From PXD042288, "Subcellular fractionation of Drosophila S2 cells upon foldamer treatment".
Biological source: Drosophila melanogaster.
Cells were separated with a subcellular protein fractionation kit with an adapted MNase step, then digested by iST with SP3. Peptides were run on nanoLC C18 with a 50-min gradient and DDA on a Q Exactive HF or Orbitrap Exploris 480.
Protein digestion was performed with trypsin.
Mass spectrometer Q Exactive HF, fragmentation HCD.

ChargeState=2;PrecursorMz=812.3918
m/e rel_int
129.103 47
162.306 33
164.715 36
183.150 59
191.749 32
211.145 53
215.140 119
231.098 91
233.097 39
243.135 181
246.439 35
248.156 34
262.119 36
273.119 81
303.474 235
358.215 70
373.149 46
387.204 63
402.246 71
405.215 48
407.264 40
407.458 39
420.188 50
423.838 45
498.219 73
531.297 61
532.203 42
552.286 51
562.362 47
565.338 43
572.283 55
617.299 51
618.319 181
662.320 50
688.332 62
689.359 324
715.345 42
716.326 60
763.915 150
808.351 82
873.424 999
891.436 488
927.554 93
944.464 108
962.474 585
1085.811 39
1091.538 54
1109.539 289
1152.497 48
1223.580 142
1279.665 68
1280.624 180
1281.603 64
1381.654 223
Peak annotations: 402.246 = y4, 531.297 = y5 +E, 618.319 = y6 +S, 689.359 = y7 +A, 891.436 = y8 +W[Oxidation], 962.474 = y9 +A, 1109.539 = y10 +F, 1223.580 = y11 +N, 1280.624 = y12 +G, 1381.654 = y13 +T, 243.135 = b2 +LE, 662.320 = b6, 873.424 = y8-H2O, 944.464 = y9-H2O, 1091.538 = y10-H2O, 498.219 = b5-NH3, 715.345 = b7-H2O, 716.326 = b7-NH3, 215.140 = a2, 231.098 = internal ET, 262.119 = internal NF, 273.119 = internal TGN, 420.188 = internal TGNF
Potential peptides:
- LETGNFAW[Oxidation]ASEGVAR | good, 90%
Molecular formula: C71H106N20O24; Theoretical neutral mass: 1622.7689 Da; Mass error: +0.1 ppm; Share of listed intensity explained: 71%; Protein's organism: Drosophila melanogaster